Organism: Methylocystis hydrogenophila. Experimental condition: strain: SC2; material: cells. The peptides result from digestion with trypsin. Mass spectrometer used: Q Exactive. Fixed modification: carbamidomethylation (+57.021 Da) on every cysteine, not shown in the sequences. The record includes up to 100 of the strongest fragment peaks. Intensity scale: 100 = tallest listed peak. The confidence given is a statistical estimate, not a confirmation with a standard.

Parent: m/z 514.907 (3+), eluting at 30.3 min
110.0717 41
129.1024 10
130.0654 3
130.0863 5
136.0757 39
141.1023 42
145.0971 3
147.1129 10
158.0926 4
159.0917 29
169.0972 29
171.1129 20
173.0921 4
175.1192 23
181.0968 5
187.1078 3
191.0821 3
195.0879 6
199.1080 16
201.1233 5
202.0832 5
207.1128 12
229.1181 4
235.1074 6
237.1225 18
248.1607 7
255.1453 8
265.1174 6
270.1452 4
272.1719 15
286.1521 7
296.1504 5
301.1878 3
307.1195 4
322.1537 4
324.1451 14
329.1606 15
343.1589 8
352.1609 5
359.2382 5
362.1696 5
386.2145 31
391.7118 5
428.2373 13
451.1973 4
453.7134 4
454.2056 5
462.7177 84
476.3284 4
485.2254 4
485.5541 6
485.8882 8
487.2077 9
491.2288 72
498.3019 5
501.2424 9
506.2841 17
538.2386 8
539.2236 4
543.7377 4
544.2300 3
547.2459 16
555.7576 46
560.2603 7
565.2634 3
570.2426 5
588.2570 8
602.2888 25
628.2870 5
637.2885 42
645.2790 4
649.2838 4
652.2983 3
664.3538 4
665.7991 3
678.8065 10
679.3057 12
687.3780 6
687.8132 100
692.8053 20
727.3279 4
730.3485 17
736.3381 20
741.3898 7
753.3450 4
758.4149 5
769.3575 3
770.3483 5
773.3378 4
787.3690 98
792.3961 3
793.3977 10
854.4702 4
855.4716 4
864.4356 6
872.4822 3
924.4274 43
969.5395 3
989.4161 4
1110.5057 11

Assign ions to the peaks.
175.12 (y1 +R), 272.17 (y2 +P), 386.21 (y3 +N), 501.24 (y4 +D), 602.29 (y5 +T), 730.35 (y6 +Q), 787.37 (y7 +G), 924.43 (y8 +H), 462.72 (y8++), 1110.51 (y9 +W), 555.76 (y9++), 637.29 (y10++ +Y), 687.81 (y11++ +T), 736.34 (y12++ +P), 491.23 (y12+++), 169.10 (b2 +AP), 270.15 (b3 +T), 158.09 (y1-NH3), 255.15 (y2-NH3), 769.36 (y7-H2O), 770.35 (y7-NH3), 453.71 (y8-H2O++), 454.21 (y8-NH3++), 547.25 (y9-NH3++), 628.29 (y10-H2O++), 678.81 (y11-H2O++), 679.31 (y11-NH3++), 727.33 (y12-H2O++), 141.10 (a2), 171.11 (int PT-CO), 181.10 (int PT-H2O), 195.09 (int HG), 199.11 (int PT), 237.12 (int TY-CO), 265.12 (int TY), 296.15 (int WH-CO), 324.15 (int WH), 362.17 (int PTY), 451.20 (int TYW), 487.21 (int YWH), 544.23 (int YWHG), 588.26 (int TYWH), 110.07 (imm. H), 136.08 (imm. Y), 159.09 (imm. W)

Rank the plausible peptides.
APTYWHGQTDNPR
Probability correct: 0.99
Likely co-fragmented peptide: RAEALEAIR, charge 2, m/z 514.80; its peaks: 359.24 (y3), 741.39 (b7), 854.47 (b8), 872.48 (y8)